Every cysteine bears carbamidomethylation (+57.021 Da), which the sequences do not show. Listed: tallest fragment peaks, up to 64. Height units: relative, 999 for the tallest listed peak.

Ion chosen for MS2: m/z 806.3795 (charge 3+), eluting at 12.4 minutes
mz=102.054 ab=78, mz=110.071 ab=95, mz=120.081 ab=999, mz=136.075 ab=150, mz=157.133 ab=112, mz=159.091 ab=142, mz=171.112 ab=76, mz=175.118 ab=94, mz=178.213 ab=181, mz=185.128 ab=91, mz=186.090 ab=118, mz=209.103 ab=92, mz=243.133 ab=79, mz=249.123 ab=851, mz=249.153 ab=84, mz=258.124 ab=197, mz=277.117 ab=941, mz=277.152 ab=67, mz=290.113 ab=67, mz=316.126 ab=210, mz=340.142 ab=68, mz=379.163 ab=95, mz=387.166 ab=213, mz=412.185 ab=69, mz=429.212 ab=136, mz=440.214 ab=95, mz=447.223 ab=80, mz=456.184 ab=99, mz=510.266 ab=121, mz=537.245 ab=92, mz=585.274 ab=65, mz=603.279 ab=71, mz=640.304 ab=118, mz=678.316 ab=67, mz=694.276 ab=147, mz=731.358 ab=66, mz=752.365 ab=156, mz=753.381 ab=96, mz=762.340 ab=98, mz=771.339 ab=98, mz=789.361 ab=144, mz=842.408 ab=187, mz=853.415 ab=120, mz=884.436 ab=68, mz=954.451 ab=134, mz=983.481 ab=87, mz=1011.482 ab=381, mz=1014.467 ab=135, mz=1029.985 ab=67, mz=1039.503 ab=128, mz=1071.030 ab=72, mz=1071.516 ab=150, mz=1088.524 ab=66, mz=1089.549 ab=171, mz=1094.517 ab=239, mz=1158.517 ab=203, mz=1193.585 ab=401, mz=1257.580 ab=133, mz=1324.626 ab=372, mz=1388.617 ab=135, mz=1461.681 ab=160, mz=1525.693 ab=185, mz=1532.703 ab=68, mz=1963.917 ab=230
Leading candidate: FELGSSSIAHMVM[Oxidation]GTTNQFSTR, very strong
Modifications: oxidation on M13
Theoretical neutral mass: 2416.1151 Da
Precursor mass error: +0.6 ppm
Explained intensity: 63%
Neutral mass: 2416.117 Da
Residues the ladder does not order: F1-E2, S5-A9, G14-T15, N17-Q18, F19-T21
Marked peaks: {"102.054": "E immonium", "110.071": "H immonium", "120.081": "F immonium", "157.133": "internal IA-CO", "171.112": "internal LG", "175.118": "y1", "185.128": "internal IA", "209.103": "internal AH", "243.133": "internal EL", "249.123": "a2", "277.117": "b2", "340.142": "internal AHM", "429.212": "b4-H2O", "447.223": "b4", "510.266": "y4", "603.279": "b6-H2O", "752.365": "y6", "853.415": "y7", "1011.482": "y9", "1014.467": "y19²⁺", "1094.517": "y10-CH4SO", "1158.517": "y10", "1193.585": "y11-CH4SO", "1257.580": "y11", "1324.626": "y12-CH4SO", "1388.617": "y12", "1461.681": "y13-CH4SO", "1525.693": "y13", "1963.917": "y19-CH4SO"}

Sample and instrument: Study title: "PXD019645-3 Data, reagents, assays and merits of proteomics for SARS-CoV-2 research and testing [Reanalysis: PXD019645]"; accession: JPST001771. Conditions of this sample: material: cells. Digestion was done with trypsin. The spectra were recorded on Orbitrap Fusion Lumos.